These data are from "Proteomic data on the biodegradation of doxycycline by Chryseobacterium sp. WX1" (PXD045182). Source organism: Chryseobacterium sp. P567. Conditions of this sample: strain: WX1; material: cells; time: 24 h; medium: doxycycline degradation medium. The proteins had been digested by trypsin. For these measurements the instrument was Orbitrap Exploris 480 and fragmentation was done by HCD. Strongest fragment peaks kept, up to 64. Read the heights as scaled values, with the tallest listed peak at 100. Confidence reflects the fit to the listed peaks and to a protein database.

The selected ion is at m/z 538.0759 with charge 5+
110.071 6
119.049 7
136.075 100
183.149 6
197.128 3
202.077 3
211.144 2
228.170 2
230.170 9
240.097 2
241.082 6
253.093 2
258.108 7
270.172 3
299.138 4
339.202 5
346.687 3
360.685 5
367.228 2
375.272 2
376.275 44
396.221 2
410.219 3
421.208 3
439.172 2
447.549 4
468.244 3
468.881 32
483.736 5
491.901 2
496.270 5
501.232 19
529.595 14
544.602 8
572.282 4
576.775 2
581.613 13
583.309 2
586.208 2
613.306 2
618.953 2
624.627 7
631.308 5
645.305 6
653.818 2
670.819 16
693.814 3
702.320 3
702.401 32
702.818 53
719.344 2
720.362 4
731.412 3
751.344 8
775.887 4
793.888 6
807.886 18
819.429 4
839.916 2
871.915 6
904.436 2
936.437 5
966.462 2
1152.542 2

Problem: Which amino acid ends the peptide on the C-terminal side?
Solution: Lysine, K.

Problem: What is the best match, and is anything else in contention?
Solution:
1) (tmt)-HESHVM(ox)WHDPLQEIYYK(tmt) (near certain)

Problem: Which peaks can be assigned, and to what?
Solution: 376.275 y1 | 270.172 y2^2+ | 702.401 y3 | 367.228 b1 | 496.270 b2 | 720.362 b4 | 360.685 b4^2+ | 819.429 b5 | 410.219 b5^2+ | 966.462 b6 | 483.736 b6^2+ | 1152.542 b7 | 576.775 b7^2+ | 645.305 b8^2+ | 702.818 b9^2+ | 468.881 b9^3+ | 751.344 b10^2+ | 501.232 b10^3+ | 807.886 b11^2+ | 871.915 b12^2+ | 581.613 b12^3+ | 936.437 b13^2+ | 624.627 b13^3+ | 693.814 b9-H2O^2+ | 183.149 int(PL-CO) | 211.144 int(PL) | 240.097 int(QE-H2O) | 253.093 int(HD) | 258.108 int(QE) | 339.202 int(PLQ) | 439.172 int(WHD) | 468.244 int(PLQE) | 586.208 int(M(ox)WHD) | 110.071 immonium H | 136.075 immonium Y | 230.170 tag ion

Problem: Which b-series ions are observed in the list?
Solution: b1, b2, b4, b5, b6, b7, b8, b9, b10, b11, b12 and b13.

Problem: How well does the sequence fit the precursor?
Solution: m/z (calc) = 538.0756; error = +0.6 ppm.